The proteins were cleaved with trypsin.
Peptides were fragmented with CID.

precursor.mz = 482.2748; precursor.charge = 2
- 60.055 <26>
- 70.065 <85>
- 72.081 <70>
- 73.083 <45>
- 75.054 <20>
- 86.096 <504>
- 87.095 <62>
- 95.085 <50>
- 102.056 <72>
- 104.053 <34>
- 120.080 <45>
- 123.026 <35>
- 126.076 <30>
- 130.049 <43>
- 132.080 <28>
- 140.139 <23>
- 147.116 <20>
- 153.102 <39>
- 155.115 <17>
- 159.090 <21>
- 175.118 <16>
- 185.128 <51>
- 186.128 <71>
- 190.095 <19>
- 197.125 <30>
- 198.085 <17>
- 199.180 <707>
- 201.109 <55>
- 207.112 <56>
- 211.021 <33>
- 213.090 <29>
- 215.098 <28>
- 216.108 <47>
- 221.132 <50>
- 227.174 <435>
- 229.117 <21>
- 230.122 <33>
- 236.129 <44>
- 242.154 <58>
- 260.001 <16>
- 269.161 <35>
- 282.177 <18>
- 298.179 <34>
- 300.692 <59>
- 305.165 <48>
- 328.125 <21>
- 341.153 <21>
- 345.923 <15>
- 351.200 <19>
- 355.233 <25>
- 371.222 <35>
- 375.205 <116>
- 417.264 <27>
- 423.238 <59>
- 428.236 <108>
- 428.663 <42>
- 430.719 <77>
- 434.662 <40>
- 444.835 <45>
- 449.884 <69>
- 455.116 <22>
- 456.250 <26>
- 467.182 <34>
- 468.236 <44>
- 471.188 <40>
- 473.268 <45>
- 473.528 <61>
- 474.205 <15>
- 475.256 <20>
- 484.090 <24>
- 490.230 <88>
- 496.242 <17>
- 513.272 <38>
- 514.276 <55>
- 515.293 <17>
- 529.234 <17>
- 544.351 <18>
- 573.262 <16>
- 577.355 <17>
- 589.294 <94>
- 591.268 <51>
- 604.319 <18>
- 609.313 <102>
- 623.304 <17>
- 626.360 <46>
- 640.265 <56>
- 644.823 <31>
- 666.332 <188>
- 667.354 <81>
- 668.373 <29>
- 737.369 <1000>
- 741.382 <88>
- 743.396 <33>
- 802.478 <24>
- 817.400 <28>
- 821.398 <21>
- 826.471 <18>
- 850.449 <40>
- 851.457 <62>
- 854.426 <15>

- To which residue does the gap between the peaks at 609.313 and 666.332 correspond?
  The match is glycine (G): gap 57.019, residue mass 57.021.

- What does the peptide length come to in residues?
  It contains 8 residues.

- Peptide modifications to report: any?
  No reportable modification.

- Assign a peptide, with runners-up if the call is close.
  LLAGWTFR
ID confidence: very strong, 99%

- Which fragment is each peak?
  86.10  Imm-L/I
120.08  Imm-F
159.09  Imm-W
175.12  y1
185.13  internal LA
199.18  a2
227.17  b2
355.23  b4
423.24  y3
473.27  parent-H2O²⁺
609.31  y4
666.33  y5
737.37  y6
850.45  y7

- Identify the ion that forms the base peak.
  That's y6 at m/z 737.369, in other words the last 6 residues (AGWTFR), charge 1+.